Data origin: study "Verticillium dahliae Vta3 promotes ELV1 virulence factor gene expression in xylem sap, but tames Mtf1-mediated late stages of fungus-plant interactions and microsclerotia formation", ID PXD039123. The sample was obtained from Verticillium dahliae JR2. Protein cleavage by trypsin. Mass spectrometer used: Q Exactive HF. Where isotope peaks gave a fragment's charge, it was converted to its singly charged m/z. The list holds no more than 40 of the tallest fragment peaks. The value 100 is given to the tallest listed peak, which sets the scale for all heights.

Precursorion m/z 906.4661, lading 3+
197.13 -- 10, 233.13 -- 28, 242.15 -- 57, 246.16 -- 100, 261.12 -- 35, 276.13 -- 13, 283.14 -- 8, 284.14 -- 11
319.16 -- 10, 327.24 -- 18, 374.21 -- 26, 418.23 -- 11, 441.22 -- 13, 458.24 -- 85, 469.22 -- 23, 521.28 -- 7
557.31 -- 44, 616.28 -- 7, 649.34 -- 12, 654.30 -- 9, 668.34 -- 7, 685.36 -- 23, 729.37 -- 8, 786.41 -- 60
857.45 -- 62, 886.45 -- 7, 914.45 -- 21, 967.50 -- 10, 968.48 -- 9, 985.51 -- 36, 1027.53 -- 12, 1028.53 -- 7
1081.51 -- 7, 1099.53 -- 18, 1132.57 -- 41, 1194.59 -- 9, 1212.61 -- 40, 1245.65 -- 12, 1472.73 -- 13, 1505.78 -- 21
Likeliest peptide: GGAPWGQFLGGALPYLFQATQVPDAR (99%)
Chemical formula: C127H185N33O34
Theoretical neutral mass: 2716.3762 Da
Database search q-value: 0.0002
Marked peaks:
* 197.13 = internal VP
* 233.13 = internal PY-CO
* 242.15 = internal GAL
* 246.16 = y2
* 261.12 = internal PY
* 276.13 = internal QF
* 283.14 = b4
* 284.14 = internal PW
* 374.21 = internal LPY
* 441.22 = a5
* 458.24 = y4
* 469.22 = b5
* 521.28 = internal PYLF
* 557.31 = y5
* 616.28 = internal PWGQF
* 649.34 = internal PYLFQ
* 654.30 = b7
* 668.34 = y6-NH3
* 685.36 = y6
* 729.37 = internal PWGQFL
* 786.41 = y7
* 857.45 = y8
* 914.45 = b9
* 967.50 = y9-H2O
* 968.48 = y9-NH3
* 985.51 = y9
* 1099.53 = b12
* 1132.57 = y10
* 1212.61 = b13
* 1245.65 = y11
* 1472.73 = b15
* 1505.78 = y13